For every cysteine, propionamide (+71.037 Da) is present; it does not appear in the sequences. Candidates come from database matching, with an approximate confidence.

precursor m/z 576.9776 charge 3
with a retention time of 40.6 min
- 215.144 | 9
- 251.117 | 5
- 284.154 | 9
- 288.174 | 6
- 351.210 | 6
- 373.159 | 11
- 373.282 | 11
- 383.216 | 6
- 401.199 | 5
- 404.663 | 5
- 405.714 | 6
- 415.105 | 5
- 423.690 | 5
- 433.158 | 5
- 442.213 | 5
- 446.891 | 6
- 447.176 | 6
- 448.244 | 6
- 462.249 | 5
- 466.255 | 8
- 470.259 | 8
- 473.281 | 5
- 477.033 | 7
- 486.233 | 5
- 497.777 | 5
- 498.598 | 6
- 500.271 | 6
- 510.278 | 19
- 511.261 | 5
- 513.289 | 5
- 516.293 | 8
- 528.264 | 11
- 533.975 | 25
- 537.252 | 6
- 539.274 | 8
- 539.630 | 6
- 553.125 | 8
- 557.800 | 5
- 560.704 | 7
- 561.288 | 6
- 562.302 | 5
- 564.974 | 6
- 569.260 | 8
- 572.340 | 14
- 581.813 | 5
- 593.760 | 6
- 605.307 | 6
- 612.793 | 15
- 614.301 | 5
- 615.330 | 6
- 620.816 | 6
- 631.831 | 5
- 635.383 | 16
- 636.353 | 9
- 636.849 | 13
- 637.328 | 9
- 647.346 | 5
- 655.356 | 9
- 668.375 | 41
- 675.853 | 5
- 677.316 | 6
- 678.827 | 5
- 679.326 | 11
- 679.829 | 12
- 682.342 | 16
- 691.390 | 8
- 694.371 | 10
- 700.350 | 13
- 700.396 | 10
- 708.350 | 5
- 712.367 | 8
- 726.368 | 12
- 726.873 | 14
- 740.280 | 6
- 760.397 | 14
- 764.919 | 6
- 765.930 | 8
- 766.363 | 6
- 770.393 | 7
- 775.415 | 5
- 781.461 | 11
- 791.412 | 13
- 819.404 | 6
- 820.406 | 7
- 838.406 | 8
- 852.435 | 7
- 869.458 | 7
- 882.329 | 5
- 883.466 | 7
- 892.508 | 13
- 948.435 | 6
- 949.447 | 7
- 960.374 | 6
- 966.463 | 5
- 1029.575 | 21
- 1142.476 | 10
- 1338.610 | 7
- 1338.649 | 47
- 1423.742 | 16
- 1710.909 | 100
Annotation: 373.282 y3 +LLK, 635.383 y5 +FD, 892.508 y7 +EK, 1029.575 y8 +H, 636.353 y10++ +EL, 700.396 y11++ +K, 764.919 y12++ +E, 700.350 b6, 966.463 b8 +HE, 678.827 b11++ +KFD, 691.390 y11-H2O++, 569.260 b5-H2O, 682.342 b6-H2O, 819.404 b7-H2O, 948.435 b8-H2O, 539.274 b9-NH3++, 612.793 b10-NH3++, 1338.649 b11-H2O, 726.368 b12-H2O++, 500.271 int EKEL, 636.849 y10++ 13C, 726.873 b12-H2O++ 13C
Rank 1: EAEKELHEKFDLLK
Certainty: secure
Alternative assignments: none close
Modifications: none; Explained intensity: 28%; Backbone bonds with an ion: 8 of 13; Source protein: Septin-11 (SEPTIN11, Q9NVA2); Protein's organism: Homo sapiens; Measured neutral mass: 1727.911 Da; Residues the ladder does not order: E1-A2, E5-L6, F10-D11, L12-K14

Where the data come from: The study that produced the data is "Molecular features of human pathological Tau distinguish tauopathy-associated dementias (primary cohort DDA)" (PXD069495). The sample was obtained from Homo sapiens. Sample details: material: cerebral cortex; clinical group: Alzheimer disease; extract: sarkosyl-insoluble fraction. Proteins were digested with trypsin. The mass spectrometer was timsTOF Pro.